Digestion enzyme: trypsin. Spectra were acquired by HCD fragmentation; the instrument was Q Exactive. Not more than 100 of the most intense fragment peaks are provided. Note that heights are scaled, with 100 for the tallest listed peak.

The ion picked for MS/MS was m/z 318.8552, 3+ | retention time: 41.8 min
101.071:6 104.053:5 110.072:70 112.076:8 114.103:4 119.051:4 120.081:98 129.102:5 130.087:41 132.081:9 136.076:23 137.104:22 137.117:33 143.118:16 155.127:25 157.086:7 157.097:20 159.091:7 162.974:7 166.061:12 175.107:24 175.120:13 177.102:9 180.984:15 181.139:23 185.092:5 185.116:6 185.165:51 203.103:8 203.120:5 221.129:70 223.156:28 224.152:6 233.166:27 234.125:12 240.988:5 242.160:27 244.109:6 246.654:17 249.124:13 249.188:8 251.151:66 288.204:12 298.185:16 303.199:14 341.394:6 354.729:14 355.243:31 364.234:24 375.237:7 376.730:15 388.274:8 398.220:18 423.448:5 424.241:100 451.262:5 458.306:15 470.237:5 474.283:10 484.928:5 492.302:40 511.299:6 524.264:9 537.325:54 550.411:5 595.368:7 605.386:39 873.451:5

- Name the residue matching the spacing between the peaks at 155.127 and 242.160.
  The match is serine (S): gap 87.033, residue mass 87.032.

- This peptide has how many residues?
  Number of residues: 8.

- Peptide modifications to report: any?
  Yes, a heavy SILAC label on K8.

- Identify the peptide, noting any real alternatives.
  TTFLHISK(+8) (0.99)

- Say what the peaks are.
  110.072 → imm(H)
120.081 → imm(F)
137.117 → y1-H2O
155.127 → y1
175.107 → a2
185.092 → b2-H2O
203.103 → b2
242.160 → y2
246.654 → y4++
303.199 → y5++
355.243 → y3
364.234 → int(LHI)
376.730 → y6++
398.220 → int(FLH)
492.302 → y4
511.299 → int(FLHI)
605.386 → y5

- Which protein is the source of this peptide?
  1-acyl-sn-glycerol-3-phosphate acyltransferase beta (AGPAT2, O15120), residues 254 to 261.